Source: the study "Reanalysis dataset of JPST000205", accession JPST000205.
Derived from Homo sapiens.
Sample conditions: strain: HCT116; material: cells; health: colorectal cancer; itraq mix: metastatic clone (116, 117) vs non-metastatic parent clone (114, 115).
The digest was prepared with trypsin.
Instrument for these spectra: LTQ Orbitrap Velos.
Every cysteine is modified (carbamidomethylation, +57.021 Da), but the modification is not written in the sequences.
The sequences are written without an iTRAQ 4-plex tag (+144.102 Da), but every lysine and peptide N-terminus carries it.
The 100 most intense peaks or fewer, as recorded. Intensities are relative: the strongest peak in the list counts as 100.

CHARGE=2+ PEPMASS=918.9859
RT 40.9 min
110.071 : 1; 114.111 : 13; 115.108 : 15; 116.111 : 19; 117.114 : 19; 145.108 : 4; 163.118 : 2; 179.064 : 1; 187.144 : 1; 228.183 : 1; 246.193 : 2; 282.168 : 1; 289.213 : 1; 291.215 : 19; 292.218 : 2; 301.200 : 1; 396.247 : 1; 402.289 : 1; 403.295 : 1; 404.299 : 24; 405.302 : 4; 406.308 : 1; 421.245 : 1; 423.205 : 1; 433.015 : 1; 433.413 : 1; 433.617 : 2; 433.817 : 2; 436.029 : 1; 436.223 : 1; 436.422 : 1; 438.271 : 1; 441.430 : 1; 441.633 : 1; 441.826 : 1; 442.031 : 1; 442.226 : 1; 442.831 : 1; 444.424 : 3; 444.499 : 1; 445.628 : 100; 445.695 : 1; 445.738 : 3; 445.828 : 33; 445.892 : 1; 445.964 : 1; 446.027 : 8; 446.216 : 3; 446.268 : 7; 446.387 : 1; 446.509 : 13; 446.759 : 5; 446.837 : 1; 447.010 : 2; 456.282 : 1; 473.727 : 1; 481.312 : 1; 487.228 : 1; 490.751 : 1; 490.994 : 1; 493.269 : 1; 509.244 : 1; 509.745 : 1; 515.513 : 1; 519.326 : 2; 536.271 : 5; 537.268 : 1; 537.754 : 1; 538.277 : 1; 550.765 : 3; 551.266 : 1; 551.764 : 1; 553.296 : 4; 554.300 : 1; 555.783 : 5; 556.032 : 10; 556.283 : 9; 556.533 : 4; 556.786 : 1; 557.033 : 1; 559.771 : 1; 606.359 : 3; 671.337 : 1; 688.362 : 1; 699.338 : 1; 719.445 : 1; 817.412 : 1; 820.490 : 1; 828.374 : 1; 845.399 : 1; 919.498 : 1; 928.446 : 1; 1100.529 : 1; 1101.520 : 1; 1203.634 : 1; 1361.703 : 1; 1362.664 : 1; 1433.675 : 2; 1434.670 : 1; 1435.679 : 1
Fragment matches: y1 at 291.215, y2 at 404.299, y3 at 519.326, y4 at 606.359, y5 at 719.445, y6 at 820.490, y7 2+ at 446.268, b1 at 282.168, b2 at 438.271, b3 at 553.296, b5 at 845.399, b6 2+ at 473.727, b7 2+ at 509.244, b8 2+ at 559.771, b11 at 1433.675, b2-NH3 at 421.245, b3-NH3 at 536.271, b4-NH3 at 699.338, b5-NH3 at 828.374, b6-H2O at 928.446, b8-H2O at 1100.529, b8-H2O 2+ at 550.765, a5 at 817.412, Imm-H at 110.071, tag ion at 145.108, reporter at 114.111, reporter at 115.108, reporter at 116.111, reporter at 117.114, y1 M+1 at 292.218, y2 M+1 at 405.302, y2 M+2 at 406.308, b7 2+ M+1 at 509.745, b8-H2O 2+ M+1 at 551.266, b8-H2O 2+ M+2 at 551.764, b3 M+1 at 554.300, b11 M+1 at 1434.670, b11 M+2 at 1435.679
Putative peptide: HRDYETATLSDIK - 99%
PTMs: only the fixed ones
Precursor mass error: -2.6 ppm
Bond coverage: 11 of 12
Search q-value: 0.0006
Species: Homo sapiens